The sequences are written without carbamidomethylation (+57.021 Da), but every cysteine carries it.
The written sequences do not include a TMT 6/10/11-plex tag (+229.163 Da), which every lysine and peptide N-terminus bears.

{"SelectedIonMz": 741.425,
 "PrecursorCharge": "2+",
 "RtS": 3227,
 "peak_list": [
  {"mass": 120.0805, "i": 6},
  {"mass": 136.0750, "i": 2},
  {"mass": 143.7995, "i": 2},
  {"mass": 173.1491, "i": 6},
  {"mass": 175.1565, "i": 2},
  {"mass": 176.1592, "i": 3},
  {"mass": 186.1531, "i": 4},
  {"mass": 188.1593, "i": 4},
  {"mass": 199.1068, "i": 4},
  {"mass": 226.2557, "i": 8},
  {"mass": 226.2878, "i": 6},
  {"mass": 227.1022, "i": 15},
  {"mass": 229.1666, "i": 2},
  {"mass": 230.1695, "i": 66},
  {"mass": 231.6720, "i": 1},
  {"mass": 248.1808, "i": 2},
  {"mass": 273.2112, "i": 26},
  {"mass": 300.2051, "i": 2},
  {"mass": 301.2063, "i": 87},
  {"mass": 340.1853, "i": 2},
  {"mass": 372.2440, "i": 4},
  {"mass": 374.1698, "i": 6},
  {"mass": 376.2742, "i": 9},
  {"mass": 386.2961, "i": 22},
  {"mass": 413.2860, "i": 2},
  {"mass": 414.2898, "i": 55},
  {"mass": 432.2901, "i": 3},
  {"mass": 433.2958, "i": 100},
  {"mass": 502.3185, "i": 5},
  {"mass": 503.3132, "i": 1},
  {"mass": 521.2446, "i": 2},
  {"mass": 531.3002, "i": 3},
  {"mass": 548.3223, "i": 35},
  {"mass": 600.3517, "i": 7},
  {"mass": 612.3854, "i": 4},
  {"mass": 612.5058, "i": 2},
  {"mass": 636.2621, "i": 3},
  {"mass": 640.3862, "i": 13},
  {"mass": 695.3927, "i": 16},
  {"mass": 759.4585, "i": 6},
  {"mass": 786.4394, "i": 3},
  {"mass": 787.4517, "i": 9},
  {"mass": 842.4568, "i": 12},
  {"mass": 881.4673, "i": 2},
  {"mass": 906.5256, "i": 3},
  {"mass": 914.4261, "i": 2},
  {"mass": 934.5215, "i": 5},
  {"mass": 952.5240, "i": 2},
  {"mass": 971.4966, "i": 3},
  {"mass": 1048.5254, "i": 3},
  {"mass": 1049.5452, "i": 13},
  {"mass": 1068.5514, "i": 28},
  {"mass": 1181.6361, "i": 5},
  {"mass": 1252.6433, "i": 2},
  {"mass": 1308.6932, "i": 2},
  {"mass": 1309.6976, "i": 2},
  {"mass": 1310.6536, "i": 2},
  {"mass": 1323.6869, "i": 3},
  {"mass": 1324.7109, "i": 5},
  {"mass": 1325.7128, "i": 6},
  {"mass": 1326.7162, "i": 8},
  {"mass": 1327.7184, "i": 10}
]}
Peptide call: ALPEFFN(deam)GK (99%)
Theoretical neutral mass: 1480.8332 Da
Bonds covered: 8 of 8
Precursor neutral mass: 1480.835 Da
Stretches of unproven order: none
Annotated peaks:
y1 376.2742
y2 433.2958
y3 548.3223
y4 695.3927
y5 842.4568
y6 971.4966
y7 1068.5514
y8 1181.6361
b1 301.2063
b2 414.2898
b4 640.3862
b5 787.4517
b6 934.5215
b7 1049.5452
y3-NH3 531.3002
a1 273.2112
a2 386.2961
a4 612.3854
a5 759.4585
a6 906.5256
internal-PE-CO 199.1068
internal-PE 227.1022
internal-LPE 340.1853
internal-PEF 374.1698
internal-PEFFN(deam) 636.2621
F immonium 120.0805
cleaved tag 230.1695

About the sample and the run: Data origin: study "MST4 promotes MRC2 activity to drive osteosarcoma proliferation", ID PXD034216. Taxonomy: Homo sapiens. Sample conditions: strain: SaOS-2; material: osteosarcoma cells; tmt mix: MST4 overexpression and empty vector control, three replicates each. Proteins were subjected to digestion with trypsin. MS2 spectra: HCD, acquired on Orbitrap Fusion.